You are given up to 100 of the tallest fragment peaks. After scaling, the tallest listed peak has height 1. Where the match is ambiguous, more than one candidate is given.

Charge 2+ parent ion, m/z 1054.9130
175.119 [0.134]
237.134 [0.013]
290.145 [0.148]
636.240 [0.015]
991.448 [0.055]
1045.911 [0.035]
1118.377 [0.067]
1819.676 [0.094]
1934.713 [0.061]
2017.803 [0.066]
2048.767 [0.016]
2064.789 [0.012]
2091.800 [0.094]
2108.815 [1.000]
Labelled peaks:
175.12 y_1
290.15 y_2
636.24 y_5
991.45 y_8
237.13 b_2
1118.38 b_9
1819.68 b_15
1934.71 b_16
1045.91 parent-18^2
2108.82 parent
Likeliest peptide: VHTEC[+57.0215]C[+57.0215]HGDLLEC[+57.0215]ADDR and a sodium ion in place of a proton (+21.982 Da), position not fixed by the fragments - 40%
Neutral mass: 2107.811 Da

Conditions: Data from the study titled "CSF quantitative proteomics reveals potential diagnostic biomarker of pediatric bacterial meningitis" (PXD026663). Sample: Homo sapiens. Conditions of this sample: material: cerebrospinal fluid. Digestion: trypsin. Acquired on Q Exactive. The software merged each recognised isotope cluster into one peak at charge 1.